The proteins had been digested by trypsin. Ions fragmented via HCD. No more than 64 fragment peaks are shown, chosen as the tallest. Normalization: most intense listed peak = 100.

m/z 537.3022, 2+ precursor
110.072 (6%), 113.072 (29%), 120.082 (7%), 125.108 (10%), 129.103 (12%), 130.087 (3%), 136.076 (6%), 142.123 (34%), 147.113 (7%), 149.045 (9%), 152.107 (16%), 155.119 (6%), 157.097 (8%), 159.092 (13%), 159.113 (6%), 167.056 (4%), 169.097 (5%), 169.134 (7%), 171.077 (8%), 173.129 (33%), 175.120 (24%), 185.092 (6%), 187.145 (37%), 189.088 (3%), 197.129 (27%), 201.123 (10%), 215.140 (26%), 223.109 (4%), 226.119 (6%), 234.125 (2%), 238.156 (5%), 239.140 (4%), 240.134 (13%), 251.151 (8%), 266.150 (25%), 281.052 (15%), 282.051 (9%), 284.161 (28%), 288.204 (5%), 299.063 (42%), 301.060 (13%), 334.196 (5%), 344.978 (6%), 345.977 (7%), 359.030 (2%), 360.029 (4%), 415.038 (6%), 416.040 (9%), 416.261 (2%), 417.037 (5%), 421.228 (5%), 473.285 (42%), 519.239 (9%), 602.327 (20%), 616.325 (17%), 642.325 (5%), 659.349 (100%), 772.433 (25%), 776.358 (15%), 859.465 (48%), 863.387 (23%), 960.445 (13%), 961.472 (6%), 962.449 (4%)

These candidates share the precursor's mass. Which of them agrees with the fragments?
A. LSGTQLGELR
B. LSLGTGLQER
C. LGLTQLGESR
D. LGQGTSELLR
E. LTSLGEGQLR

Final answer: E, LTSLGEGQLR.

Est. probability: 99%
Marked peaks: internal TS-H2O 171.077, internal SL-CO 173.129, y1 175.120, a2 187.145, internal TS 189.088, b2-H2O 197.129, internal SL 201.123, b2 215.140, b3-H2O 284.161, y2 288.204, y3 416.261, y8-H2O 2+ 421.228, y4 473.285, y5 602.327, y6-NH3 642.325, y6 659.349, y7 772.433, y8 859.465